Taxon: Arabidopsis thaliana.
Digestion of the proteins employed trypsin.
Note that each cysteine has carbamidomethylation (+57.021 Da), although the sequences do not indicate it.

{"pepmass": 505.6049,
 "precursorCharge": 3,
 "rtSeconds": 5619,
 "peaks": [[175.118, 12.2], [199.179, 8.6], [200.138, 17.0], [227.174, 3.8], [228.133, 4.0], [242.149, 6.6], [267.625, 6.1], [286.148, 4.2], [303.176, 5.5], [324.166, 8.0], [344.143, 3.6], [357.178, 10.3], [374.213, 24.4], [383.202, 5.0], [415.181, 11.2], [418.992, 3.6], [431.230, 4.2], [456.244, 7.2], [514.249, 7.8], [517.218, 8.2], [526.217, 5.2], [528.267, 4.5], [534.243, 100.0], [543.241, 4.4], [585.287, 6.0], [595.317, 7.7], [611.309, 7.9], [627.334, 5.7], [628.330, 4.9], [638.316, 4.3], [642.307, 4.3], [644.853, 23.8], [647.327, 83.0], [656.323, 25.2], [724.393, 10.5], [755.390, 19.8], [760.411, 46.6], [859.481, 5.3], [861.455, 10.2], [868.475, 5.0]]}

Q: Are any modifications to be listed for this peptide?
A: Yes: deamidation on Q5.

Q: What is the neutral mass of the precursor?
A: Evaluating 3 × (m/z − 1.00728) gives 1513.793 Da.

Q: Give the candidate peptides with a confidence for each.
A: LQDVQ(deam)AVLLCAQR (98%)

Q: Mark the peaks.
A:
* 534.243 = y4
* 647.327 = y5
* 760.411 = y6
* 656.323 = b6
* 374.213 = y3
* 755.390 = b7
* 175.118 = y1
* 415.181 = int DVQ(deam)A
* 357.178 = b3
* 199.179 = int LL-CO
* 517.218 = y4-NH3
* 324.166 = y5++
* 456.244 = b4
* 242.149 = b2
* 267.625 = y4++
* 585.287 = b5
* 303.176 = y2
* 859.481 = y7
* 868.475 = b8
* 628.330 = y11-H2O++
* 638.316 = b6-H2O
* 286.148 = y2-NH3
* 227.174 = int LL
* 344.143 = int DVQ(deam)

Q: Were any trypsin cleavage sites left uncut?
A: Missed sites: 0.

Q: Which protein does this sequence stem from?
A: Protein TPLATE (TPLATE, F4J8D3), residues 636 to 648; number of other genes with the same peptide: 1.